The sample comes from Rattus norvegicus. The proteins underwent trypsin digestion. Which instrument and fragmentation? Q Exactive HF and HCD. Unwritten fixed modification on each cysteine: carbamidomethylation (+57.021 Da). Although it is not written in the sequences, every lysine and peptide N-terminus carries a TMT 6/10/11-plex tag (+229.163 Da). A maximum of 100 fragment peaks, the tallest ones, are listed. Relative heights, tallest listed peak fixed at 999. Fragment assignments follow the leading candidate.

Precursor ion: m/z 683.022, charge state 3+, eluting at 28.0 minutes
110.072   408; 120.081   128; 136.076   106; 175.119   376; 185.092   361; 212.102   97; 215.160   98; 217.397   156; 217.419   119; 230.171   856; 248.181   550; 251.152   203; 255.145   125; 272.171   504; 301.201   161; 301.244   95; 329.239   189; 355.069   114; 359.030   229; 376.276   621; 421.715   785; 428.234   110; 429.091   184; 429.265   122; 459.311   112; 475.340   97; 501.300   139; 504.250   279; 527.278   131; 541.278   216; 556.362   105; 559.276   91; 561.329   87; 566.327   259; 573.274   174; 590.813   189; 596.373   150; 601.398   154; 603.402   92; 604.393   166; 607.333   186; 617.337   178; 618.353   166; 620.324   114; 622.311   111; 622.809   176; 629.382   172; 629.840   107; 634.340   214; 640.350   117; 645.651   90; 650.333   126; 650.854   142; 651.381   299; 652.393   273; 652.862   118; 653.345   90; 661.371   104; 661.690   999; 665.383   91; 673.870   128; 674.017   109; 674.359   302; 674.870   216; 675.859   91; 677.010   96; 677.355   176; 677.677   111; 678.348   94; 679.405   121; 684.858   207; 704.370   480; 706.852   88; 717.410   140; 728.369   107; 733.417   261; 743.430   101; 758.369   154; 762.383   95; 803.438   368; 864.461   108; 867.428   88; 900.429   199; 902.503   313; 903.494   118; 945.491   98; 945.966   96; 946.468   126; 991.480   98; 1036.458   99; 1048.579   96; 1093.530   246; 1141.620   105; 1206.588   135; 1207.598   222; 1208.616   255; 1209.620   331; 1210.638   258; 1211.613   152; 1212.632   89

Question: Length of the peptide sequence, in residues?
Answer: 17 residues long.

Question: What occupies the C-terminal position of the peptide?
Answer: The residue is arginine (R).

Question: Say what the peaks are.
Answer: 175.119 (y1), 504.250 (y5), 617.337 (y6), 704.370 (y7), 803.438 (y8), 902.503 (y9), 501.300 (b2), 251.152 (b2^2+), 421.715 (b5^2+), 573.274 (b8^2+), 622.809 (b9^2+), 706.852 (b11-H2O^2+), 661.690 (precursor-CH4SO^3+), 677.010 (precursor-H2O^3+), 677.355 (precursor-NH3^3+), 230.171 (whole tag)

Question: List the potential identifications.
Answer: RDPEDM[Oxidation]GVVVSLGTGNR
Estimated confidence: very strong

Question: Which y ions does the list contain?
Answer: y1, y5, y6, y7, y8 and y9.

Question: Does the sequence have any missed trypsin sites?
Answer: 1, namely after R1.

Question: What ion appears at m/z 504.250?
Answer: m/z 504.250 is y5: the last 5 residues (GTGNR), charge 1+.